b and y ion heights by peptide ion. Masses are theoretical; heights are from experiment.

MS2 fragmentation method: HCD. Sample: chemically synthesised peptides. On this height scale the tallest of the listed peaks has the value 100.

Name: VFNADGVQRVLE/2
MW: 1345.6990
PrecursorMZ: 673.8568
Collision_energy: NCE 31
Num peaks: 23
148.060 14 y1
247.144 74 b2
261.145 32 y2
361.187 47 b3
432.224 10 b4
494.254 34 b9++
516.314 20 y4
543.788 5 b10++
547.251 5 b5
550.788 3 y10++
604.273 3 b6
624.323 3 y11++
644.373 45 y5
703.341 3 b7
743.441 13 y6
800.462 100 y7
915.489 90 y8
986.527 62 y9
987.501 35 b9
1086.569 16 b10
1100.569 98 y10
1199.653 3 b11
1247.638 11 y11

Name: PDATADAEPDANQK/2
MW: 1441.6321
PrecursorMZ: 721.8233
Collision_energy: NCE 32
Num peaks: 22
147.113 7 y1
213.087 76 b2
275.171 6 y2
284.124 66 b3
385.172 26 b4
389.214 13 y3
456.209 10 b5
460.251 28 y4
571.236 23 b6
575.278 3 y5
642.273 5 b7
672.331 100 y6
771.316 13 b8
801.374 19 y7
872.411 35 y8
983.395 3 b10
987.438 45 y9
1058.475 42 y10
1159.523 22 y11
1168.475 3 b12
1230.560 18 y12
1345.587 14 y13

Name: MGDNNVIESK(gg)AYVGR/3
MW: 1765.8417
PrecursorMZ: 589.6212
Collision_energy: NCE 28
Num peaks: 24
175.119 15 y1
189.069 14 b2
232.140 33 y2
304.096 9 b3
331.209 29 y3
404.227 12 y6++
418.139 7 b4
447.743 29 y7++
494.272 61 y4
512.265 17 y8++
532.182 12 b5
565.309 100 y5
568.807 14 y9++
631.250 27 b6
732.384 12 y12++
744.334 14 b7
789.897 11 y13++
807.447 22 y6
818.408 74 y14++
873.377 9 b8
894.479 46 y7
1023.522 67 y8
1136.606 45 y9
1235.674 10 y10

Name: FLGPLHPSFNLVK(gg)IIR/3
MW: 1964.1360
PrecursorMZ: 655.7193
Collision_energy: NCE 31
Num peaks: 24
175.119 6 y1
261.160 19 b2
288.203 3 y2
318.181 3 b3
322.216 2 y4++
371.750 4 y5++
401.287 5 y3
555.790 3 b10++
612.332 3 b11++
643.425 26 y4
650.890 6 y10++
665.377 4 b6
719.420 14 y11++
742.493 16 y5
824.488 12 y13++
852.999 100 y14++
855.577 3 y6
909.541 16 y15++
969.620 3 y7
1110.573 7 b10
1203.721 2 y9
1223.657 4 b11
1300.774 26 y10
1437.833 2 y11